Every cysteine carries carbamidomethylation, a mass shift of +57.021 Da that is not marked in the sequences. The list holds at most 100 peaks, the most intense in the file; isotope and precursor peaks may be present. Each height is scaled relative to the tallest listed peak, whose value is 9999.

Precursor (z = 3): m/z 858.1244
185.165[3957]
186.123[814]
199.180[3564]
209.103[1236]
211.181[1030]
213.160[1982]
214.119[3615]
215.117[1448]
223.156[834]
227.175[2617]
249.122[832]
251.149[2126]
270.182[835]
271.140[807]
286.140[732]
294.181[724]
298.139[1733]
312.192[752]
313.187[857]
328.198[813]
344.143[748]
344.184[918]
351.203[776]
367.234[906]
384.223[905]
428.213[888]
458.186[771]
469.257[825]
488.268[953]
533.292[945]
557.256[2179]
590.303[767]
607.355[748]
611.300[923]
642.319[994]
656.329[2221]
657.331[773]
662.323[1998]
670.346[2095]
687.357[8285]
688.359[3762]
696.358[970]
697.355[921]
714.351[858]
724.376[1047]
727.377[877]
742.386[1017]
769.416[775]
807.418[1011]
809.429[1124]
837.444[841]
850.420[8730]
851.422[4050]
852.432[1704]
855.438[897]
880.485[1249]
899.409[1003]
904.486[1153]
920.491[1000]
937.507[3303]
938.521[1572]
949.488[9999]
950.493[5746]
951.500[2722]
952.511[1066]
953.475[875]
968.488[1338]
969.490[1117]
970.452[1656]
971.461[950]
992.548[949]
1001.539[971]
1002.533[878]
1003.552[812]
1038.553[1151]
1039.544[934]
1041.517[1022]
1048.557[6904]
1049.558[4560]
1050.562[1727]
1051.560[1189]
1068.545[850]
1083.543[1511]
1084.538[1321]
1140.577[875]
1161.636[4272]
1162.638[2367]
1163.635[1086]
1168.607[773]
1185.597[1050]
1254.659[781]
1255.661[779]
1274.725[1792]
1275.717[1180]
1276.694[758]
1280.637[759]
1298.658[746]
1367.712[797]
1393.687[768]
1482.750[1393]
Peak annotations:
186.12 a2+
214.12 b2+
313.19 b3+
344.14 int VED
344.18 y5++
458.19 int NVED
557.26 b5+
590.30 y4+
687.36 y5+
688.36 y5+ isotope
850.42 y6+
851.42 y6+ isotope
852.43 y6+ 2nd isotope
949.49 y7+
950.49 y7+ isotope
951.50 y7+ 2nd isotope
952.51 y7+ 3rd isotope
1048.56 y8+
1049.56 y8+ isotope
1050.56 y8+ 2nd isotope
1051.56 y8+ 3rd isotope
1161.64 y9+
1162.64 y9+ isotope
1163.64 y9+ 2nd isotope
1274.73 y10+
Sequence: VNVEDAGGETLGRLLVVYPWTQR 0.90
Mods: none
Chemical formula: C115H182N32O35
Monoisotopic mass: 2571.3445 Da
Error: +2.7 ppm
Intensity explained: 48%
Backbone bonds with an ion: 10 of 22
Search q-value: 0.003
Residues whose order the peaks leave open: V1-N2, E4-D5, A6-R13, W20-R23

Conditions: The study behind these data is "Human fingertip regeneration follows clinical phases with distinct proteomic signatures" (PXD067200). Sample source (organism): Homo sapiens. Human fingertip amputations were treated with a silicone finger cap with a reservoir from which wound fluid was collected at regular intervals during regeneration. Wound fluid proteomes were profiled by gel-based LC-MS/MS to characterize four clinically defined regeneration phases (coagulation, hypergranulation, proliferation, epithelialization). Each wound fluid sample was separated on a gel and cut into several regions that were measured separately. The sample: material: wound fluid; clinical group: fingertip amputation wound; treatment: silicone finger cap. The protease used was trypsin. MS/MS acquired on Q Exactive HF.